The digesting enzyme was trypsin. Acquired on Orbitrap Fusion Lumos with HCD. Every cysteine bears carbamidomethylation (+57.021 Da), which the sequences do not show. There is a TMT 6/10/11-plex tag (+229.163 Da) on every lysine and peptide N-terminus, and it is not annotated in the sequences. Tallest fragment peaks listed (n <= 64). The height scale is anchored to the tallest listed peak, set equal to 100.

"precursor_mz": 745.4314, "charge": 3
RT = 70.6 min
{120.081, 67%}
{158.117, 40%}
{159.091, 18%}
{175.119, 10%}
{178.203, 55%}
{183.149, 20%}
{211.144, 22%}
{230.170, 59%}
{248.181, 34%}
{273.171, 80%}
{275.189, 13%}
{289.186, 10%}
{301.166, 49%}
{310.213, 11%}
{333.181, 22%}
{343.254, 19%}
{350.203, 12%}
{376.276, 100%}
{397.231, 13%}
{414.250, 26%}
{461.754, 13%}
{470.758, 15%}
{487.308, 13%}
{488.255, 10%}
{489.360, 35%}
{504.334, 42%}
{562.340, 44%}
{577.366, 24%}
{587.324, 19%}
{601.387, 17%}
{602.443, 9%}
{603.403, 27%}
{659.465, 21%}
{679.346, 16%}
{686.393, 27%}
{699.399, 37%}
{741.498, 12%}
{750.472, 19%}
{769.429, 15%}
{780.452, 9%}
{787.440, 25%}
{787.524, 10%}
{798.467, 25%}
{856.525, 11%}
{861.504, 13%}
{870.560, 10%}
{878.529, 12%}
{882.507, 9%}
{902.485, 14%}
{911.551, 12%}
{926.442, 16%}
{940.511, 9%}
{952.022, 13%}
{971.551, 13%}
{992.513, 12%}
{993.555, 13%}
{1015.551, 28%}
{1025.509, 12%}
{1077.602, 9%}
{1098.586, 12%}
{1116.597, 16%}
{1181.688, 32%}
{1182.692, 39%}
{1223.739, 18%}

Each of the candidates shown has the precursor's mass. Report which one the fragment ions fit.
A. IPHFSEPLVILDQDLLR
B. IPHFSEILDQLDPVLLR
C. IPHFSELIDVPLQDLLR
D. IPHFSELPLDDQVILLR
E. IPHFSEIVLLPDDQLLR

D fits best. Matched b and y ions per candidate: 6 for A, 7 for B, 7 for C, 10 for D and 7 for E.

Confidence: confident
What each peak is:
mz,ion
120.081,F immonium
175.119,y1
230.170,tag ion
289.186,b3^2
343.254,b1
397.231,b5-H2O^2
461.754,b6-H2O^2
470.758,b6^2
577.366,b3
741.498,y6
856.525,y7
940.511,b6
971.551,y8
1181.688,y10
1182.692,y10 M+1